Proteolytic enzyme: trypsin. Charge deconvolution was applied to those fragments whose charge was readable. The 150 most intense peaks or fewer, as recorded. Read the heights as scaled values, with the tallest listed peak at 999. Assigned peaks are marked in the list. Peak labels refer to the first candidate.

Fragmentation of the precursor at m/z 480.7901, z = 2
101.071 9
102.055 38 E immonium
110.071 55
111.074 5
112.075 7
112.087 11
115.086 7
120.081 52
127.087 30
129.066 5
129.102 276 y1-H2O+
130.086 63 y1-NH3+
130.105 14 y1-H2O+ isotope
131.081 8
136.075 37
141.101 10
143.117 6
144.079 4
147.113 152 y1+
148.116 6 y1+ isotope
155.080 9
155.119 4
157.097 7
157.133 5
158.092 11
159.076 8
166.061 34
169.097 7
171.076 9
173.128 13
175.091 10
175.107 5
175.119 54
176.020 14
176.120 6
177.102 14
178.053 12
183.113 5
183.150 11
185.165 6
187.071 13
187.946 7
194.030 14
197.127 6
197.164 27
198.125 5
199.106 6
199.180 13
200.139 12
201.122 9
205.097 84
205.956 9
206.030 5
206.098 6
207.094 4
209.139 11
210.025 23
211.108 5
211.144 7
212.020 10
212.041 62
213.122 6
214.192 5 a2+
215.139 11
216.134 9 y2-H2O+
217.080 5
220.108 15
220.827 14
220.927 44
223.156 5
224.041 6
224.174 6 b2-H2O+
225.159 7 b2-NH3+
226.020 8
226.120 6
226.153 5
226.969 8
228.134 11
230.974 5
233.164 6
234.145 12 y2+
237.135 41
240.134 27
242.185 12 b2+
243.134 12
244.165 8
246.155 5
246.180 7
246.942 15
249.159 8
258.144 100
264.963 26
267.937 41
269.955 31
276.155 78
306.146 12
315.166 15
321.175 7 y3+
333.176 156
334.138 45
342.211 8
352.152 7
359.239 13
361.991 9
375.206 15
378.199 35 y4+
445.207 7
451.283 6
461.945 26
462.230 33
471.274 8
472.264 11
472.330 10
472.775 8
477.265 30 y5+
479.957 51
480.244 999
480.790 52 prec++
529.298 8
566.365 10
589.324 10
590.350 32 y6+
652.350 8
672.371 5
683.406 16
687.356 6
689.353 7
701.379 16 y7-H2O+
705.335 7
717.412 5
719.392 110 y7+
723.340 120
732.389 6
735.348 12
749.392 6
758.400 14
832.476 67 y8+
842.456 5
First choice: KIELVGSSK, 99%
PTMs: none; Mass error: +0.5 ppm; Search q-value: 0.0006